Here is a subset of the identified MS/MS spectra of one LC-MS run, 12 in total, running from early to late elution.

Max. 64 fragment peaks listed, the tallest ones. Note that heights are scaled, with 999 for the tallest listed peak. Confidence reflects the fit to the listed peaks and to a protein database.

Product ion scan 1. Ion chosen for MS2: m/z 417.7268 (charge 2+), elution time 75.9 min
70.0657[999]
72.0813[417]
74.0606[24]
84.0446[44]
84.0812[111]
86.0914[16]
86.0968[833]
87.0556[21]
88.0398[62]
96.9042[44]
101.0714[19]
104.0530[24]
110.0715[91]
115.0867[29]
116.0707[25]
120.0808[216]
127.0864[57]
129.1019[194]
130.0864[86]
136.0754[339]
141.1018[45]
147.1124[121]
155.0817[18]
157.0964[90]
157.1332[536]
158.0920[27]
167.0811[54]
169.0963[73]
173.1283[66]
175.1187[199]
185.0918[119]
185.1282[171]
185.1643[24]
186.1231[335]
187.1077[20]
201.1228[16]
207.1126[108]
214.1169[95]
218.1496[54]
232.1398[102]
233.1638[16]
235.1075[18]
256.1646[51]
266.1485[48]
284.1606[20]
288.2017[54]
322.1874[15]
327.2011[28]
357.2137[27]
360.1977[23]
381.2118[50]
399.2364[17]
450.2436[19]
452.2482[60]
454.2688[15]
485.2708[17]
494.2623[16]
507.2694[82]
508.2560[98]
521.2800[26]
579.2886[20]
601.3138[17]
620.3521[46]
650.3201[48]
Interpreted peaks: {"84.0446": "imm E-H2O", "86.0968": "imm L/I", "120.0808": "imm F", "157.1332": "a2", "158.0920": "y1-NH3", "175.1187": "y1", "185.1282": "b2", "232.1398": "y2", "256.1646": "b3", "327.2011": "b4", "508.2560": "y4", "579.2886": "y5", "650.3201": "y6"}
Top hit: ALAAFEGR - 99%
Measured neutral mass: 833.439 Da; Stretches of unproven order: A1-L2, F5-E6

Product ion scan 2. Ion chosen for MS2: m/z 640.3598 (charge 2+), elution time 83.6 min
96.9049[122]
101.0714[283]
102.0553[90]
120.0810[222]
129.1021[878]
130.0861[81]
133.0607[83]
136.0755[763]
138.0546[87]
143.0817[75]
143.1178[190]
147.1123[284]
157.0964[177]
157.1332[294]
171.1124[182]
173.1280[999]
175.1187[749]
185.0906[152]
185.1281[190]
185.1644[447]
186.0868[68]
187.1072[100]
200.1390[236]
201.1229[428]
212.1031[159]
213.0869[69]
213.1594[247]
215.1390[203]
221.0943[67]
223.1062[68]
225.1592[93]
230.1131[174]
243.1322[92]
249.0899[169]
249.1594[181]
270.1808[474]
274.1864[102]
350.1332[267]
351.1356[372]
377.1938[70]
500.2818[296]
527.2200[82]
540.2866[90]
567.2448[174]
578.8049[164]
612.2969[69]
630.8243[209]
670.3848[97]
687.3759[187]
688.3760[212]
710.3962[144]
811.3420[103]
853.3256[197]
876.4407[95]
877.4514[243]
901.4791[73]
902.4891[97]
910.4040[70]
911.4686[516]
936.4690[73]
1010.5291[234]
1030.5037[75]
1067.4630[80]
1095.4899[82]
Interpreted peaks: {"129.1021": "a2", "157.0964": "b2", "175.1187": "y1", "270.1808": "b3", "540.2866": "y4", "710.3962": "y6", "911.4686": "y8", "1010.5291": "y9"}
Top hit: GVIVSNGIIHDR - 99%
Measured neutral mass: 1278.705 Da; Stretches of unproven order: G1-V2, S5-N6, G7-I8, I9-D11

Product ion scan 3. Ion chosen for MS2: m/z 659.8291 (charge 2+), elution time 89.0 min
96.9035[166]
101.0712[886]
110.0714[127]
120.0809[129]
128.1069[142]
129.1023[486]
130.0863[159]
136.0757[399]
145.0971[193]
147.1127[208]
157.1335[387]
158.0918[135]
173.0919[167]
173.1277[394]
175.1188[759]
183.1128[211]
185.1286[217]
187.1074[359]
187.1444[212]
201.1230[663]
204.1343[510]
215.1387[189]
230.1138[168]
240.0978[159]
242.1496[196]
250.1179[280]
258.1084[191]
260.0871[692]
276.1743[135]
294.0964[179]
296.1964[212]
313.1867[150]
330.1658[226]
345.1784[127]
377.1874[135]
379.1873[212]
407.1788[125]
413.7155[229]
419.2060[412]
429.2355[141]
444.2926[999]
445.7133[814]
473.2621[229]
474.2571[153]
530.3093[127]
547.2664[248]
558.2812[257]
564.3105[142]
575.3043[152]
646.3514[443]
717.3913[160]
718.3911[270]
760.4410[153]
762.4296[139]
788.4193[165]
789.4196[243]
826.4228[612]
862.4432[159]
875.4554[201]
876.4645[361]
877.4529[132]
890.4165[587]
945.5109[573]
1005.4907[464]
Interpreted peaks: {"101.0712": "imm Q", "158.0918": "y1-NH3", "173.1277": "a2", "175.1188": "y1", "183.1128": "b2-H2O", "201.1230": "b2", "296.1964": "b3-H2O", "330.1658": "internal-TLD", "413.7155": "y7-CH4SO++", "419.2060": "y3", "429.2355": "b4", "445.7133": "y7++", "547.2664": "y4", "826.4228": "y7-CH4SO", "890.4165": "y7"}
Top hit: VTLDPM(ox)VQPM(ox)R - 98%
Measured neutral mass: 1317.644 Da; Stretches of unproven order: V1-T2, L3-D4, P5-V7, P9-M10

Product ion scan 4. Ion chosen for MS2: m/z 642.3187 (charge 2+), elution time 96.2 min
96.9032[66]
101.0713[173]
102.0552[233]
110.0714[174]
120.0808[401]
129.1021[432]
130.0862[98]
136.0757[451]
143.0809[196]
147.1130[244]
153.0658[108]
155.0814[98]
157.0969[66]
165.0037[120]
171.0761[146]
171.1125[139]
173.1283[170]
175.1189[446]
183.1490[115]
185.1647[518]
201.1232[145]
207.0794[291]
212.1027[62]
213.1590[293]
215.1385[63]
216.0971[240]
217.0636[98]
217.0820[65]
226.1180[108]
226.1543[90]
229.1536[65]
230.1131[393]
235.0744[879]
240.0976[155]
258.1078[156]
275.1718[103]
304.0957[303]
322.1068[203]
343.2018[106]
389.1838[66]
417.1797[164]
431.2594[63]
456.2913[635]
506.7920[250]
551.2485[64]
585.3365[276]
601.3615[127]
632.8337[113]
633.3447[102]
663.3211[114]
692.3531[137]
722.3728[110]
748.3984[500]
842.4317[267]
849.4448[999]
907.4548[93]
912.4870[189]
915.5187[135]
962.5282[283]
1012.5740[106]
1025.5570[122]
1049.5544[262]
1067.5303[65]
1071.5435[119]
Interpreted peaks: {"102.0552": "imm E", "136.0757": "imm Y", "171.0761": "b2-CH4SO", "173.1283": "internal-SI-CO", "175.1189": "y1", "201.1232": "internal-SI", "207.0794": "a2", "215.1385": "internal-IT", "217.0636": "b2-H2O", "235.0744": "b2", "258.1078": "b3-CH4SO", "304.0957": "b3-H2O", "322.1068": "b3", "417.1797": "b4-H2O", "456.2913": "y4", "585.3365": "y5", "748.3984": "y6", "849.4448": "y7", "962.5282": "y8", "1049.5544": "y9"}
Top hit: M(ox)SSITYEPLAR - 99%
Measured neutral mass: 1282.623 Da; Stretches of unproven order: M1-S2, P8-A10

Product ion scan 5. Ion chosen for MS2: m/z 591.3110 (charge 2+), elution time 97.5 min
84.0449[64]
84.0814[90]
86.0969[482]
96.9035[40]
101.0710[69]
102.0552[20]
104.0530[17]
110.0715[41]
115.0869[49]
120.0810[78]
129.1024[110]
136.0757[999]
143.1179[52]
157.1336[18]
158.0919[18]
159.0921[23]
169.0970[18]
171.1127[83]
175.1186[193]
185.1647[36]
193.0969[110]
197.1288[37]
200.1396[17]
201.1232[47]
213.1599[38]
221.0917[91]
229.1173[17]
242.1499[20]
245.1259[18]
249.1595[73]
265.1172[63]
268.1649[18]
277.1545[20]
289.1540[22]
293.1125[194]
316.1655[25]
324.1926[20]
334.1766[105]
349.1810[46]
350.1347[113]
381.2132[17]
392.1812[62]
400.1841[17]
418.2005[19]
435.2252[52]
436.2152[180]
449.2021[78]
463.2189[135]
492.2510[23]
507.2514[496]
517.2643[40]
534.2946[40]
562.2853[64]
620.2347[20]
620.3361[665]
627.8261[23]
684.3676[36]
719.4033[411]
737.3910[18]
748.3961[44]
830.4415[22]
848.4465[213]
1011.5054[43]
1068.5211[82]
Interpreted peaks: {"84.0449": "imm E-H2O", "86.0969": "imm L/I", "102.0552": "imm E", "136.0757": "imm Y", "143.1179": "a2", "158.0919": "y1-NH3", "171.1127": "b2", "175.1186": "y1", "185.1647": "internal-VI-CO", "193.0969": "internal-GY-CO", "201.1232": "internal-EV-CO", "213.1599": "internal-VI", "221.0917": "internal-GY", "229.1173": "internal-EV", "245.1259": "y2-NH3", "265.1172": "internal-YE-CO", "293.1125": "internal-YE", "316.1655": "b3-H2O", "334.1766": "b3", "349.1810": "y3", "350.1347": "internal-GYE", "392.1812": "internal-YEV", "418.2005": "y4-H2O", "435.2252": "a4", "436.2152": "y4", "449.2021": "internal-GYEV", "463.2189": "b4", "507.2514": "y5", "534.2946": "a5", "562.2853": "b5", "620.3361": "y6", "719.4033": "y7", "830.4415": "y8-H2O", "848.4465": "y8", "1011.5054": "y9", "1068.5211": "y10"}
Top hit: LGYEVIASSSR - 99%
Measured neutral mass: 1180.607 Da; Stretches of unproven order: none

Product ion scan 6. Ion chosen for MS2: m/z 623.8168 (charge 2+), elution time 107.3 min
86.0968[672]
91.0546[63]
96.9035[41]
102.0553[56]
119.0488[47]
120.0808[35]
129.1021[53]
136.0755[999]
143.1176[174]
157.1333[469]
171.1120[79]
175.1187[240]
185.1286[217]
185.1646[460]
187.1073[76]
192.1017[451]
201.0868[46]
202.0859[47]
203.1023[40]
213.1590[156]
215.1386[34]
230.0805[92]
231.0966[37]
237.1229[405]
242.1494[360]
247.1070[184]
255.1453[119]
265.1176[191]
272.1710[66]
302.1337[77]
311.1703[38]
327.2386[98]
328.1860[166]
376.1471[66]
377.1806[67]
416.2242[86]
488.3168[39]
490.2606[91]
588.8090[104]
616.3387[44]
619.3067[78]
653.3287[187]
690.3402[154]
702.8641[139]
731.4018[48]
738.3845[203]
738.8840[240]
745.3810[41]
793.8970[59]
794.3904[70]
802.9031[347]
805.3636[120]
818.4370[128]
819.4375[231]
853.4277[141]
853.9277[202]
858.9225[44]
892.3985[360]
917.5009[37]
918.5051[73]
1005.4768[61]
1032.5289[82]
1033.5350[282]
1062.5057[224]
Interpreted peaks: {"86.0968": "imm L/I", "102.0553": "imm E", "157.1333": "a2", "175.1187": "y1", "185.1286": "b2", "242.1494": "b3", "377.1806": "y3", "490.2606": "y4", "619.3067": "y5", "690.3402": "y6", "805.3636": "y7", "892.3985": "y8", "1005.4768": "y9", "1062.5057": "y10"}
Top hit: ALGLSDAEISDR - 99%
Measured neutral mass: 1245.619 Da; Stretches of unproven order: A1-L2, S10-D11
Probable second peptide in the scan: LVDVSQDTIVR, charge 2, m/z 622.85; its peaks: b2 213.1590, b3 328.1860, y4 488.3168, y6 731.4018, y7 818.4370, y8 917.5009, y9 1032.5289

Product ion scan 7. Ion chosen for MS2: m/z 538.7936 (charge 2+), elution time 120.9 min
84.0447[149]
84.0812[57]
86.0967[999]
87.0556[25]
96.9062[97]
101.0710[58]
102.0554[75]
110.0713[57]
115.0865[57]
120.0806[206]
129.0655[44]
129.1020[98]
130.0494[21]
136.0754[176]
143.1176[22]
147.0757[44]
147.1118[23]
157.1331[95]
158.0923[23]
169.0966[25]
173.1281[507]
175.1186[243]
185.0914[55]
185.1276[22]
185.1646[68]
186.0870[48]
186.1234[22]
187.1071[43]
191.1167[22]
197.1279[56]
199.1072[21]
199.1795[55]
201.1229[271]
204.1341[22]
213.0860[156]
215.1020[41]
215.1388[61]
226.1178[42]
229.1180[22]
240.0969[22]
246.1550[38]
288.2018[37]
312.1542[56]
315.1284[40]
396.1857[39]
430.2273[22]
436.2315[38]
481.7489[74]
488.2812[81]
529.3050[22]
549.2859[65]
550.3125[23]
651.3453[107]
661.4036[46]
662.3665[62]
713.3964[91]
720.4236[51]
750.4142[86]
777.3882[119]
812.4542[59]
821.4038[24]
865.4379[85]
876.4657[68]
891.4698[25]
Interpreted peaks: {"86.0967": "imm L/I", "87.0556": "imm N", "158.0923": "y1-NH3", "173.1281": "a2", "175.1186": "y1", "187.1071": "internal-VD-CO", "201.1229": "b2", "215.1020": "internal-VD", "229.1180": "internal-DL", "288.2018": "y2", "430.2273": "y7-NH3++", "549.2859": "y4", "662.3665": "y5", "713.3964": "y6-CH4SO", "777.3882": "y6", "876.4657": "y7"}
Top hit: SLVDLNM(ox)IR - 99%
Measured neutral mass: 1075.573 Da; Stretches of unproven order: S1-L2, N6-M7
Probable second peptide in the scan: IPDVYALER, charge 2, m/z 538.29; its peaks: y4 488.2812, y5 651.3453, y6 750.4142, y7 865.4379

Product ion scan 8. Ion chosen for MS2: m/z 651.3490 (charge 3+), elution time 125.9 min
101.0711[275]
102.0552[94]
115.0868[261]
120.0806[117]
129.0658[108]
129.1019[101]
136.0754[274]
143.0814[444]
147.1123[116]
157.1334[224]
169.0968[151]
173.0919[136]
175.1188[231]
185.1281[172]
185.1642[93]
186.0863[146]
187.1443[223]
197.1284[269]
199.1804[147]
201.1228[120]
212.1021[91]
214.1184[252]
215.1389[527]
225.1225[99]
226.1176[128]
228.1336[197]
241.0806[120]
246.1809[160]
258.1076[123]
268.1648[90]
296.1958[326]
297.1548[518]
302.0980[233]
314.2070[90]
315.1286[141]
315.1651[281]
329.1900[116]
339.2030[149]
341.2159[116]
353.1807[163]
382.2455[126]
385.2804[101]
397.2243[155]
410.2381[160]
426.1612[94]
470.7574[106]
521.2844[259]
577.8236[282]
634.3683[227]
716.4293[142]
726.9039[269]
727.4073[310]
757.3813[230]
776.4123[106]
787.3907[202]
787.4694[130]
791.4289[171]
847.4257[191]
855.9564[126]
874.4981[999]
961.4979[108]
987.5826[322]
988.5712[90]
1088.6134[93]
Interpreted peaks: {"101.0711": "imm Q", "102.0552": "a1", "120.0806": "imm F", "175.1188": "y1", "215.1389": "a2", "225.1225": "b2-H2O", "315.1286": "internal-QEG", "329.1900": "y3", "353.1807": "b3-H2O", "397.2243": "y7++", "470.7574": "y8++", "521.2844": "y9++", "577.8236": "y10++", "634.3683": "y11++", "726.9039": "y13++", "727.4073": "y13++ isotope", "776.4123": "y7-NH3", "791.4289": "y14++"}
Top hit: EIQEGQLITFPNPRPGR - 99%
Measured neutral mass: 1951.025 Da; Stretches of unproven order: E1-Q3, G5-Q6, P11-R14, P15-G16
Probable second peptide in the scan: AAATISANAATIVK, charge 2, m/z 651.37; its peaks: b2 143.0814, y1 147.1123, b3 214.1184, y2 246.1809, b4 315.1651, y7 716.4293, y8 787.4694, y9 874.4981, y10 987.5826

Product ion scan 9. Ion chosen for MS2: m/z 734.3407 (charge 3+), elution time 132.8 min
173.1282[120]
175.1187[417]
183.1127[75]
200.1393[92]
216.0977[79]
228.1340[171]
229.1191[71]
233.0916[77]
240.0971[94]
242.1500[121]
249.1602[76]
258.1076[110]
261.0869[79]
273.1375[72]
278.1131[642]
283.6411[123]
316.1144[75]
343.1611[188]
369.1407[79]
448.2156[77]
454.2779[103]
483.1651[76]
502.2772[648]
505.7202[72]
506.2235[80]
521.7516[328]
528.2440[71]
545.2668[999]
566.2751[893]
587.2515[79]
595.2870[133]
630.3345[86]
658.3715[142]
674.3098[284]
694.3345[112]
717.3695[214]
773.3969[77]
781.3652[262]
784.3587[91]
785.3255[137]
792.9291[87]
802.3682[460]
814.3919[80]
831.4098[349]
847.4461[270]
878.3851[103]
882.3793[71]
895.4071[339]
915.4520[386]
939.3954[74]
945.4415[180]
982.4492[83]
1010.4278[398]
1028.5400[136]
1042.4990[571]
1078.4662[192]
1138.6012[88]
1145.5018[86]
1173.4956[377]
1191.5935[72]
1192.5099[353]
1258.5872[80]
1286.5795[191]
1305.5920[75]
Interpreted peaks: {"175.1187": "y1", "216.0977": "y4-NH3++", "240.0971": "internal-EGA-H2O", "258.1076": "internal-EGA", "261.0869": "b2-NH3", "273.1375": "y5++", "278.1131": "b2", "448.2156": "y4", "505.7202": "b9++", "506.2235": "b9++ isotope", "528.2440": "y5-NH3", "545.2668": "y5", "587.2515": "b10++", "674.3098": "y6", "784.3587": "y7-H2O", "802.3682": "y7", "882.3793": "b7", "915.4520": "y8", "939.3954": "b8", "1010.4278": "b9", "1028.5400": "y9", "1145.5018": "a10", "1173.4956": "b10", "1191.5935": "y10", "1258.5872": "a11", "1286.5795": "b11"}
Top hit: NYRDGFEGAYLLQEPGTDR - 90%
Measured neutral mass: 2200.000 Da; Stretches of unproven order: N1-Y2, R3-E7, G16-D18

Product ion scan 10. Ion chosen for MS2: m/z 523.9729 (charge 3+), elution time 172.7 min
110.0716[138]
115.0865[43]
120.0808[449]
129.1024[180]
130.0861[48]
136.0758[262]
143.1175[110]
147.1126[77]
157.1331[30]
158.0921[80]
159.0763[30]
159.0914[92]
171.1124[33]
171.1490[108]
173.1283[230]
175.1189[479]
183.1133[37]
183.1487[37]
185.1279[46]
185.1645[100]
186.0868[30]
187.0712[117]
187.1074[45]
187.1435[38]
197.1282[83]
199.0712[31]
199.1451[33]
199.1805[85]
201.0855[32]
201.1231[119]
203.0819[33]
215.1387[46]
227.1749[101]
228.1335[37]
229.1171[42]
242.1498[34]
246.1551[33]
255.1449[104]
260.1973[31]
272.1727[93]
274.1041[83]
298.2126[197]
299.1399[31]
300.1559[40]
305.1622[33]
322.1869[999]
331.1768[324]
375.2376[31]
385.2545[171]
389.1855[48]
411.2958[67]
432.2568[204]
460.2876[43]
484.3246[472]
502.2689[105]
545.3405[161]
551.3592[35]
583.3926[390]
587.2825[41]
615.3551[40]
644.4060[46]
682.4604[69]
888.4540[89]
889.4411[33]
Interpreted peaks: {"158.0921": "y1-NH3", "175.1189": "y1", "197.1282": "b2-CH4SO", "242.1498": "internal-GAL", "255.1449": "y2-NH3", "272.1727": "y2", "274.1041": "internal-TGD", "298.2126": "internal-ALL", "385.2545": "y3", "389.1855": "b4", "411.2958": "internal-VVVL", "484.3246": "y4", "502.2689": "b5", "551.3592": "b6-CH4SO", "583.3926": "y5", "615.3551": "b6", "682.4604": "y6", "888.4540": "b9"}
Top hit: LM(ox)GALLTGDVVVLPR - 99%
Measured neutral mass: 1568.897 Da; Stretches of unproven order: L1-A4, T7-D9

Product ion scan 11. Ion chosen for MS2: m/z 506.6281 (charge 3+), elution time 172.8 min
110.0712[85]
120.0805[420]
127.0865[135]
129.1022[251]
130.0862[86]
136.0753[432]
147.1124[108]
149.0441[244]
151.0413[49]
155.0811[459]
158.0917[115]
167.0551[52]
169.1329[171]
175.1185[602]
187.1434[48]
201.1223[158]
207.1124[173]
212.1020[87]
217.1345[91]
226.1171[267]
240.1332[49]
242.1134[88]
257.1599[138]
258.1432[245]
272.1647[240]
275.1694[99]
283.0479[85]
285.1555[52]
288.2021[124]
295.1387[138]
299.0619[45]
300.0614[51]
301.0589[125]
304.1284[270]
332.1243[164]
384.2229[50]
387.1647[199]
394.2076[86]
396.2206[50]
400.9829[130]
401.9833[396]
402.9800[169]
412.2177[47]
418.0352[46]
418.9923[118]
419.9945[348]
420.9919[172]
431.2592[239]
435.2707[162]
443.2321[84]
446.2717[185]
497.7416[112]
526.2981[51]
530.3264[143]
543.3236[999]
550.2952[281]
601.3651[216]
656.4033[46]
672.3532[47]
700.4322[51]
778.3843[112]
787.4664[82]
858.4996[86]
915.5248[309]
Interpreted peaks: {"120.0805": "imm F", "158.0917": "y1-NH3", "175.1185": "y1", "212.1020": "b2-H2O", "272.1647": "y5++", "288.2021": "y2", "446.2717": "y4", "526.2981": "y5-NH3", "543.3236": "y5", "656.4033": "y6", "915.5248": "y9"}
Top hit: QTLLFSATLPSAIR - 90%
Measured neutral mass: 1516.862 Da; Stretches of unproven order: Q1-F5, S6-T8, S11-A12

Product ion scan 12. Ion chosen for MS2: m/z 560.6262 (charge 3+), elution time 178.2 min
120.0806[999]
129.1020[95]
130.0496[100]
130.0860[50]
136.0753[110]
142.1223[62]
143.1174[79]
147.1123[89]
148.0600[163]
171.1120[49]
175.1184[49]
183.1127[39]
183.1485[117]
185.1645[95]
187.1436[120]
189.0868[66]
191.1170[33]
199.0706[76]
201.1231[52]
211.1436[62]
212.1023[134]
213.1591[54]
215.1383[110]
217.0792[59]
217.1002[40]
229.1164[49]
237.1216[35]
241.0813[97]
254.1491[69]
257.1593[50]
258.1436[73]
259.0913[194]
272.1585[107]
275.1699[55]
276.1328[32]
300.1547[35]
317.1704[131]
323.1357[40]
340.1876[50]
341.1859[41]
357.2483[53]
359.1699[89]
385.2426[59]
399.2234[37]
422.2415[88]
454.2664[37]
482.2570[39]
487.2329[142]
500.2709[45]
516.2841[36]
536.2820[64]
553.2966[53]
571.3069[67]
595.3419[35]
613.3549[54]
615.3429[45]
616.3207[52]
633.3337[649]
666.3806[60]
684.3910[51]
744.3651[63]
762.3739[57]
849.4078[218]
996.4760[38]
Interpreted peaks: {"120.0806": "imm F", "129.1020": "y1-H2O", "130.0860": "y1-NH3", "143.1174": "internal-GL-CO", "147.1123": "y1", "171.1120": "internal-GL", "187.1436": "a2", "189.0868": "internal-SE-CO", "199.0706": "internal-SE-H2O", "201.1231": "internal-LD-CO", "212.1023": "internal-PN", "215.1383": "b2", "217.0792": "internal-SE", "229.1164": "internal-LD", "254.1491": "b3-H2O", "257.1593": "y2-H2O", "258.1436": "y2-NH3", "272.1585": "b3", "275.1699": "y2", "276.1328": "internal-FQ", "300.1547": "internal-LDA", "317.1704": "y5++", "357.2483": "a4", "359.1699": "internal-PNF", "385.2426": "b4", "399.2234": "internal-GLLD", "422.2415": "y3", "536.2820": "y4", "595.3419": "b6-H2O", "613.3549": "b6", "633.3337": "y5", "666.3806": "b7-H2O", "684.3910": "b7", "744.3651": "y6-H2O", "762.3739": "y6", "849.4078": "y7", "996.4760": "y8"}
Top hit: LTGLLDAFSEPNFQK - 99%
Measured neutral mass: 1678.857 Da; Stretches of unproven order: L1-T2, L5-D6

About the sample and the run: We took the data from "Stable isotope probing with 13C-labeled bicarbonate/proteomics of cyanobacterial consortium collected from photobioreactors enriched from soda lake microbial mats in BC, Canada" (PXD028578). Experimental condition: organism: cyanobacterial consortium (Candidatus Phormidium alkaliphilum with heterotrophic bacteria); material: cell pellet; treatment: 13C-bicarbonate (2% 13C); setting: stirred photobioreactor, 16:8 h light:dark. The sample was digested using trypsin. Data were collected with HCD fragmentation on Q Exactive.